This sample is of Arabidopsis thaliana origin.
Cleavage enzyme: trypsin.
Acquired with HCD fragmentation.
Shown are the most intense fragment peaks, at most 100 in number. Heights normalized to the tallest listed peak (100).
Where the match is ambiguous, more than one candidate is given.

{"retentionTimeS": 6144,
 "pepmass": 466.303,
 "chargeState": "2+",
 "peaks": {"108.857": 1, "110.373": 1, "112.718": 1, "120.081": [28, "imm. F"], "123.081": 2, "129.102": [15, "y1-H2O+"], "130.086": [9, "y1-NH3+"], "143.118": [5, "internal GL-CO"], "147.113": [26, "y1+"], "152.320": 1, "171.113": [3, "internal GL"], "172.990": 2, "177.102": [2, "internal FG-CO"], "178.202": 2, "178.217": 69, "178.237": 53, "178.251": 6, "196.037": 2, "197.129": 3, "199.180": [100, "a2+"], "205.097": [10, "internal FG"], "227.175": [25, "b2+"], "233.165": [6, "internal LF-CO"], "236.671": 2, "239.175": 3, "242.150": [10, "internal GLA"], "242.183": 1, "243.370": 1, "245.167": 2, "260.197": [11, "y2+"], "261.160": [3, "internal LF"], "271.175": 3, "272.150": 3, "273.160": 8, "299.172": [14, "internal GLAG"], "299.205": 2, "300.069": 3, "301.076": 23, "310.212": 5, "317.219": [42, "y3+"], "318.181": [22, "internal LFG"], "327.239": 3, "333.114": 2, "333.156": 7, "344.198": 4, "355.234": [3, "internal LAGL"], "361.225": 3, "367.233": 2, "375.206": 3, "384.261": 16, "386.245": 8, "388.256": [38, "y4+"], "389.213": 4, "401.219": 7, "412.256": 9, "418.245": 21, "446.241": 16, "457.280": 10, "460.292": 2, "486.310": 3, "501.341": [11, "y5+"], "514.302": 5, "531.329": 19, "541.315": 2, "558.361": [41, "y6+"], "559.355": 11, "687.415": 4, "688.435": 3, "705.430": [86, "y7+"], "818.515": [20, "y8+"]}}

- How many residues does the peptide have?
  It has 9 residues.

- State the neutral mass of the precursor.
  930.591 Da, i.e. (m/z − 1.00728) × 2.

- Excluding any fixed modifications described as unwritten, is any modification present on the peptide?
  No, there is none to report.

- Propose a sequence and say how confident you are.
    ILFGLAGLK (99%)

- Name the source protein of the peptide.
  DEAD-box ATP-dependent RNA helicase 28 (RH28, Q9ZRZ8), residues 430 to 438 (shared; other genes: 4).